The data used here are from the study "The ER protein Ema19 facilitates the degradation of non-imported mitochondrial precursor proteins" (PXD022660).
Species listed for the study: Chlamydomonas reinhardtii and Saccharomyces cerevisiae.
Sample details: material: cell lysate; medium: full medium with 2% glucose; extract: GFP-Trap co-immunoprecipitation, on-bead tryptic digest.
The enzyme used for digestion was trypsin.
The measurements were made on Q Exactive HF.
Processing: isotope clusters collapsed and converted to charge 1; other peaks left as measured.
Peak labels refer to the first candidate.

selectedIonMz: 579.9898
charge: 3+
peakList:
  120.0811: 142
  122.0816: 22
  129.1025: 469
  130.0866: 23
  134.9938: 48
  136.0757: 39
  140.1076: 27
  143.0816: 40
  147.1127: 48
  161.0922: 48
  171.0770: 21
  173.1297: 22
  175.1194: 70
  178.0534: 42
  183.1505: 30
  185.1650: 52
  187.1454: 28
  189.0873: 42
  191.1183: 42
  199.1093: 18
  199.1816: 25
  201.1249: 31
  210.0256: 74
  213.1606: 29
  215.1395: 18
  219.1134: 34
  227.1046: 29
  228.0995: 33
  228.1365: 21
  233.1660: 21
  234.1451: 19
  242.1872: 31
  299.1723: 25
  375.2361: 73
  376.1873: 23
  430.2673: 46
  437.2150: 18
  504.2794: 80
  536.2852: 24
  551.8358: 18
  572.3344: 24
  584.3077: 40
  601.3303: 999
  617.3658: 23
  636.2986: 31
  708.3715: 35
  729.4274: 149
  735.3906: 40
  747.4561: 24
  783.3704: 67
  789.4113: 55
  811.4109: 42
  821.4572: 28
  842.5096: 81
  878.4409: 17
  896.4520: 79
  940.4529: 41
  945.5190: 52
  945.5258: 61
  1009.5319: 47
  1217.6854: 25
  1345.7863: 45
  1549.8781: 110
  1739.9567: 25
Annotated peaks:
- 175.1194: y1 +R
- 375.2361: y3 +LS
- 504.2794: y4 +E
- 601.3303: y5 +P
- 729.4274: y6 +K
- 842.5096: y7 +L
- 551.8358: y9++ +FL
- 1217.6854: y10 +D
- 1345.7863: y11 +K
- 1549.8781: y13 +GF
- 189.0873: b2 +ST
- 636.2986: b6
- 783.3704: b7 +F
- 896.4520: b8 +L
- 1009.5319: b9 +L
- 584.3077: y5-NH3
- 171.0770: b2-H2O
- 228.0995: b3-H2O
- 878.4409: b8-H2O
- 161.0922: a2
- 173.1297: internal LS-CO
- 199.1093: internal PE-CO
- 201.1249: internal LS
- 227.1046: internal PE
- 242.1872: internal LK
- 376.1873: internal DFL
- 120.0811: imm. F
Sequence: STGFKDFLLKPELSR [0.99]
Modified residues: none
Monoisotopic mass: 1736.9461 Da
Explained intensity: 58%
Bonds covered: 11 of 14
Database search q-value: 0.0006
Taxon: Saccharomyces cerevisiae
Precursor neutral mass: 1736.948 Da
Residues whose order the peaks leave open: S1-T2, G3-F4, L13-S14